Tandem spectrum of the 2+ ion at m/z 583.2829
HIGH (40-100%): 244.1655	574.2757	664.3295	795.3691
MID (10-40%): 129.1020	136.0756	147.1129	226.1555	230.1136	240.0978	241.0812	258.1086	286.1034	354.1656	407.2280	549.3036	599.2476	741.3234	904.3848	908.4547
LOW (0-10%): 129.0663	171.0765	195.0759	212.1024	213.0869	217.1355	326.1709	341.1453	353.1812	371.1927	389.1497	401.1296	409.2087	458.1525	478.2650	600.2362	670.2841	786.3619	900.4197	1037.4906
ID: QELMDAAYPK (very strong, 99%)
Mods: none
Monoisotopic mass: 1164.5485 Da
Matched intensity: 84%
Cleavages seen: 9 of 9
Source protein: Macrophage metalloelastase (Mmp12, Q63341)
Organism: Rattus norvegicus
Observed mass: 1164.551 Da
Order taken from the database: none
Identified fragments:
mz,ion
244.1655,y2
574.2757,precursor-H2O²⁺
664.3295,y6
795.3691,y7
741.3234,b7-H2O
908.4547,y8
354.1656,b3-NH3
258.1086,b2
904.3848,b8-H2O
549.3036,y5
407.2280,y3
230.1136,a2
240.0978,b2-H2O
136.0756,immonium Y
147.1129,y1
129.1020,y1-H2O
226.1555,y2-H2O
599.2476,b5-H2O
241.0812,b2-NH3
670.2841,b6-H2O
600.2362,b5-NH3
353.1812,b3-H2O
478.2650,y4
1037.4906,y9
371.1927,b3
389.1497,internal MDAA

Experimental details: The sample was sourced from Rattus norvegicus. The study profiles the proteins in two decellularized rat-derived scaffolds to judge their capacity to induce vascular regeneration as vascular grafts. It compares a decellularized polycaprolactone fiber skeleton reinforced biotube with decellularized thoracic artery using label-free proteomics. Sample conditions: material: decellularized polycaprolactone fiber reinforced biotube. The digest was prepared with trypsin. Fragmentation: HCD; instrument: Orbitrap Fusion.